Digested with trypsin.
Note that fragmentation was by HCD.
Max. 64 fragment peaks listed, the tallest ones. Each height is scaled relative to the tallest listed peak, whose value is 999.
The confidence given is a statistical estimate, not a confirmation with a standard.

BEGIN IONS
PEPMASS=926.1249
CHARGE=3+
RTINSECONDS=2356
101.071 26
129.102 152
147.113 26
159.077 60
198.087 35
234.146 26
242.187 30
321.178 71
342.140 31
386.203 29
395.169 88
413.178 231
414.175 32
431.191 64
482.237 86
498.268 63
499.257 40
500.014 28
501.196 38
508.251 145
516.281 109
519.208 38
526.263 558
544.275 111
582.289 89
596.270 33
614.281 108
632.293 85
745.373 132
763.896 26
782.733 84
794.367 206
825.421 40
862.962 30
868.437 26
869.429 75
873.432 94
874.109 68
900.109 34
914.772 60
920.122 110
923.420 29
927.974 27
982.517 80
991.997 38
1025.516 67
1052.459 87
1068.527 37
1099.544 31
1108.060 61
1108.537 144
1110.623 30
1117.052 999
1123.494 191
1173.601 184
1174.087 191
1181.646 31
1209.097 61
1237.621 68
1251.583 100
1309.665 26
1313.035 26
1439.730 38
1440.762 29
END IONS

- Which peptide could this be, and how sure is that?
  * GTGSGALPSGQKLEELKAEEPDNFSSK (near certain)

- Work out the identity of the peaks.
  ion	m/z
imm Q	101.071
y1-H2O	129.102
y1	147.113
b2	159.077
b3-H2O	198.087
y2	234.146
internal KL	242.187
y3	321.178
b5-H2O	342.140
b6-H2O	413.178
b6	431.191
internal PSGQK	498.268
a7	516.281
b7-H2O	526.263
b7	544.275
y5	582.289
y7	794.367
b18^2	862.962
y15^2	868.437
parent-H2O^3	920.122
y8	923.420
b20^2	991.997
y9	1052.459
y19^2	1068.527
y20-H2O^2	1108.060
y20-NH3^2	1108.537
y20^2	1117.052
y10	1123.494
y21^2	1173.601
y22^2	1209.097
y23^2	1237.621
y11	1251.583
y25^2	1309.665

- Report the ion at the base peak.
  That's y20^2 at m/z 1117.052, in other words the last 20 residues (PSGQKLEELKAEEPDNFSSK), charge 2+.